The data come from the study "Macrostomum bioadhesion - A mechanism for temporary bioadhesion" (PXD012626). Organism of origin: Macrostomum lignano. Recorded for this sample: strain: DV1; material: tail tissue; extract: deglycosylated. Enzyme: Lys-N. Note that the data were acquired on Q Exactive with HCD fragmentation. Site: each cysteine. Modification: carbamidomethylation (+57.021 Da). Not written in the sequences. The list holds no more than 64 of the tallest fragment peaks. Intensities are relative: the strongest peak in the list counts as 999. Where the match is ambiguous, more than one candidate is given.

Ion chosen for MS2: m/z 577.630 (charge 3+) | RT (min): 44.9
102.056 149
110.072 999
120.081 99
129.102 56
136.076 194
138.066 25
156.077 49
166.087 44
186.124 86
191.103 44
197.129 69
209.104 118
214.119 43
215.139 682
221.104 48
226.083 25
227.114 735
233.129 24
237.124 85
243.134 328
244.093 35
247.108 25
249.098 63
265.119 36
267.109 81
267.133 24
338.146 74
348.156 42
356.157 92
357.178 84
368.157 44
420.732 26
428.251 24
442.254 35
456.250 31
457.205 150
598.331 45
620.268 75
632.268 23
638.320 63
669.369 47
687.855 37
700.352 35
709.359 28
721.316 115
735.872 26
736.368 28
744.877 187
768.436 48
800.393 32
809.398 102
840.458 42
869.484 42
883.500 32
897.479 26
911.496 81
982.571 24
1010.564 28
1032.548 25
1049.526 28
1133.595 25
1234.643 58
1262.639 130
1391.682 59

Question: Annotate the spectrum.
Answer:
227.114  y2
356.157  y3
457.205  y4
620.268  y5
721.316  y6
638.320  y11^2
687.855  y12^2
744.877  y13^2
809.398  y14^2
243.134  b2
357.178  b3
456.250  b4
840.458  b7
420.732  b7^2
911.496  b8
1010.564  b9
209.104  y2-H2O
338.146  y3-H2O
735.872  y13-H2O^2
736.368  y13-NH3^2
800.393  y14-H2O^2
215.139  a2
428.251  a4
883.500  a8
982.571  a9
186.124  internal NV-CO
214.119  internal NV
226.083  internal EN-H2O
237.124  internal TY-CO
244.093  internal EN
247.108  internal TY-H2O
249.098  internal EH-H2O
265.119  internal TY
267.109  internal EH
368.157  internal TEH
102.056  Imm-E
110.072  Imm-H
136.076  Imm-Y

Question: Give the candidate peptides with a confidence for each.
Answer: LENVIRDAVTYTEHA
Estimated probability: 0.99

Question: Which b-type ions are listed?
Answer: b2, b3, b4, b7, b8 and b9.

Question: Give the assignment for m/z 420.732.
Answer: m/z 420.732 is due to b7^2, that is, the first 7 residues (LENVIRD), charge 2+.

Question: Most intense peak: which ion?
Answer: The peak at m/z 110.072 is assigned to Imm-H, which represents the immonium ion of histidine.